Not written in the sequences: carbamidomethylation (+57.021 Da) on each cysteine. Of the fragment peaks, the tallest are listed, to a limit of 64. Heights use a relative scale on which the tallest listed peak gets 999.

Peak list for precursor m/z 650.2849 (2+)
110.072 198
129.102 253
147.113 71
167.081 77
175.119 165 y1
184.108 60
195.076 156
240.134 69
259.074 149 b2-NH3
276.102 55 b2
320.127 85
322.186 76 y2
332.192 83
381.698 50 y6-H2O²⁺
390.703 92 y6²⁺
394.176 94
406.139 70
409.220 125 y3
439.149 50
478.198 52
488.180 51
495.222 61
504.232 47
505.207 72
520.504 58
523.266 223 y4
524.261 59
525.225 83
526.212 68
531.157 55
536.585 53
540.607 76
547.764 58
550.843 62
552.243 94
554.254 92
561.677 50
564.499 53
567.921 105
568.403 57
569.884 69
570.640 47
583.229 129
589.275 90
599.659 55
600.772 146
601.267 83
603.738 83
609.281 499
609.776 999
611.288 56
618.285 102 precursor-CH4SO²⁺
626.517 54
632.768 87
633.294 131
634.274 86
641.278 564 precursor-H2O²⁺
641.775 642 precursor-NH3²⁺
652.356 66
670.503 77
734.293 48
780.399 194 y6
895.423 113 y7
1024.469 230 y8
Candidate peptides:
- QM(+15.99)EDEKNSFR	99%
Molecular formula: C52H82N16O21S
Precursor error: -0.7 ppm
Backbone bonds with an ion: 7 of 9
Protein: Myosin-9 (Myh9, Q8VDD5)

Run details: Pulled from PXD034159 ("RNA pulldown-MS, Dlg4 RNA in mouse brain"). Material from Mus musculus was analysed. Recorded for this sample: material: brain lysate; extract: RNA pulldown eluate (biotin elution). The protein sample was treated with trypsin for digestion. The peptides were measured on Q Exactive HF.